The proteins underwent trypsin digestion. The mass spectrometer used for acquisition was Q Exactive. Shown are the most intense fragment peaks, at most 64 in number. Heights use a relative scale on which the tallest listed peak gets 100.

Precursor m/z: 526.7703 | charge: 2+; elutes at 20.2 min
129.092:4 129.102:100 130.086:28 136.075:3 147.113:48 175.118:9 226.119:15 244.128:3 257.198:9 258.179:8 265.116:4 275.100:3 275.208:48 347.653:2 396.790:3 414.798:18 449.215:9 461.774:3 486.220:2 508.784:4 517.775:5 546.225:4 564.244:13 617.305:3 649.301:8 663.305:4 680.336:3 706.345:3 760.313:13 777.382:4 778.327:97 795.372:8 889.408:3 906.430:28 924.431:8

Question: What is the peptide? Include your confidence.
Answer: EYRDVDKK, probability 0.98

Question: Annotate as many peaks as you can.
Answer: y1-H2O = 129.102, b6 = 778.327, y2 = 275.208, y1 = 147.113, b7 = 906.430, y1-NH3 = 130.086, b4 = 564.244, b3 = 449.215, y2-H2O = 257.198, y2-NH3 = 258.179, b4-H2O = 546.225, b5 = 663.305, a2 = 265.116, Imm-Y = 136.075, b7-NH3 = 889.408, int(DK) = 244.128, b2-H2O = 275.100

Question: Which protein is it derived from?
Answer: Adenylyl cyclase-associated protein 1 (Cap1, Q08163), residues 170 to 177.

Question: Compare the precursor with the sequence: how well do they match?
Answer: The theoretical value, m/z 526.7722, yields a relative error of -3.6 ppm.

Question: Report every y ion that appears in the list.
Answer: y1 and y2.